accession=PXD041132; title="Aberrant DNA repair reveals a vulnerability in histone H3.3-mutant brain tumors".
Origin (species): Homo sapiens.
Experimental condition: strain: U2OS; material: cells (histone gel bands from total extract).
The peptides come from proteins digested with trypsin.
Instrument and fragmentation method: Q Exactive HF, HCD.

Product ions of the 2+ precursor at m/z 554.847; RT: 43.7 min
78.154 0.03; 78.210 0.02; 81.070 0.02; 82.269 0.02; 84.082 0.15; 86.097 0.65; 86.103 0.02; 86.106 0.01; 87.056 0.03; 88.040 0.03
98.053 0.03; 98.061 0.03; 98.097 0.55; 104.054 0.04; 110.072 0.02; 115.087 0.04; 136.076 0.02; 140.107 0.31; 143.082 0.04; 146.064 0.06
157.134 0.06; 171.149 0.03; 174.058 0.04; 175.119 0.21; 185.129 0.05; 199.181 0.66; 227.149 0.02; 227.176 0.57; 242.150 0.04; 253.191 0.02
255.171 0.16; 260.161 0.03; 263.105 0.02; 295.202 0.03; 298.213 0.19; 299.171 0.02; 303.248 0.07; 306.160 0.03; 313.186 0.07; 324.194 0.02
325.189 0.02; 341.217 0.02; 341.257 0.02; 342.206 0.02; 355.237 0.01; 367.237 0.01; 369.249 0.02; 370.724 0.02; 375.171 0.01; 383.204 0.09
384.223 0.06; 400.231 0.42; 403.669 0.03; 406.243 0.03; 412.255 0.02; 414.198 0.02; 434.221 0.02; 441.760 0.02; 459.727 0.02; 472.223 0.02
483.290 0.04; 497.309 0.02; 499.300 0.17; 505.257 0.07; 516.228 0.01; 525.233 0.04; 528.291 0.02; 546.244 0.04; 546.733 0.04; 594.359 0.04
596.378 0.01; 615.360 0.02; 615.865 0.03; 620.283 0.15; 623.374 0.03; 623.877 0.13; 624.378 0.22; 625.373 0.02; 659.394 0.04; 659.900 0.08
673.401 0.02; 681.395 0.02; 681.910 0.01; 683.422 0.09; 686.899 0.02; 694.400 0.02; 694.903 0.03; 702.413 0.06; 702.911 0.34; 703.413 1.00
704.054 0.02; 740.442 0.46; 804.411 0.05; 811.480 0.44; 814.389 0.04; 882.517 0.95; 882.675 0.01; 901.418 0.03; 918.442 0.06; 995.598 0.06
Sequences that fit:
- LLAAGK[+56.0262]VPQR | fairly confident, 90%
Chemical formula: C50H89N15O13; Share of listed intensity explained: 53%; Bond coverage: 8 of 9; From protein: Plectin (PLEC, Q15149); Taxon: Homo sapiens; Neutral mass: 1107.679 Da; Order not fixed by the main ion series: P8-Q9
Peak annotations: y1 175.119; y3 400.231; y4 499.300; y5 683.422; y6 740.442; y6^2+ 370.724; y7 811.480; y7^2+ 406.243; y8 882.517; y8^2+ 441.760; y9 995.598; b2 227.176; b3 298.213; b4 369.249; b7^2+ 355.237; y3-NH3 383.204; a2 199.181; a4 341.257; int AA-CO 115.087; int AA 143.082; int LA-CO 157.134; int LA 185.129; int GK[+56.0262] 242.150; int AGK[+56.0262] 313.186; int VPQ 325.189; int GK[+56.0262]V 341.217; int AAGK[+56.0262] 384.223; int AGK[+56.0262]V 412.255; imm L/I 86.097